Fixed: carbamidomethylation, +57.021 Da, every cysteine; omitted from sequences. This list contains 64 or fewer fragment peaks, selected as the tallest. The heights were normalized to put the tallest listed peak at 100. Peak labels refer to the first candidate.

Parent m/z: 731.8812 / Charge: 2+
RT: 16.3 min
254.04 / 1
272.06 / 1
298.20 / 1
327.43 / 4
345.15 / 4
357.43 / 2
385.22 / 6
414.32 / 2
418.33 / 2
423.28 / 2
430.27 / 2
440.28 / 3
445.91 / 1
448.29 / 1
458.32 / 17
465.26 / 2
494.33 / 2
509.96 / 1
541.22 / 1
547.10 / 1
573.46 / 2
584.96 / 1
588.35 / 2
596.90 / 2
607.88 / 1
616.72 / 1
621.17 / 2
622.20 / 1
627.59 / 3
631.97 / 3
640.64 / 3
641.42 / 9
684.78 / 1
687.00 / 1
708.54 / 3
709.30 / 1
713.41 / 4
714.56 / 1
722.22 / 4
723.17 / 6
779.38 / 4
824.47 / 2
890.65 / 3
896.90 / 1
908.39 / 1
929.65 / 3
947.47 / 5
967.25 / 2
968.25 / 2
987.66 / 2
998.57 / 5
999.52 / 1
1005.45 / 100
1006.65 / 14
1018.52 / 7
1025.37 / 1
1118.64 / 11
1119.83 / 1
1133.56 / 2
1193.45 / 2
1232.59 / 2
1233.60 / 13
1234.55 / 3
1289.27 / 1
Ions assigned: b3+ at 345.15, a4+ at 430.27, b4-H2O+ at 440.28, b4+ at 458.32, y4+ at 465.26, y9-H2O++ at 494.33, b12++ at 641.42, y7+ at 779.38, b8-H2O+ at 824.47, b9+ at 998.57, b9+ isotope at 999.52, y9+ at 1005.45, y9+ isotope at 1006.65, y10+ at 1118.64, y10+ isotope at 1119.83, y11+ at 1233.60, y11+ isotope at 1234.55
Putative peptide: TKDIPEASRPSVY (99%)
Mass error: +1.0 ppm
Explained intensity: 65%
Backbone bonds with an ion: 6 of 12
Measured neutral mass: 1461.748 Da
Stretches of unproven order: T1-K2, P5-E6, A7-R9, P10-V12

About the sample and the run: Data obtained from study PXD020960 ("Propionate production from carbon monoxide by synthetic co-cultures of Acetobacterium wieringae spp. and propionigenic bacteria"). Species listed for the study: Acetobacterium wieringae and Anaerotignum neopropionicum DSM 3847. Experimental condition: strain: Acetobacterium wieringae strain JM + Anaerotignum neopropionicum DSM 3847; material: cell pellet; treatment: carbon monoxide with 20 mM acetate; medium: basal medium with 1 mM formate, 0.1 g/L yeast extract, 20 mM acetate, CO/N2/CO2 (50:30:20) headspace; time: day 4; extract: SDS lysate, in-gel trypsin digest; fraction: gel slice 2. Digest: trypsin. Setup: LTQ Orbitrap, CID. Low-resolution MS/MS; allow 0.5 m/z on fragment masses.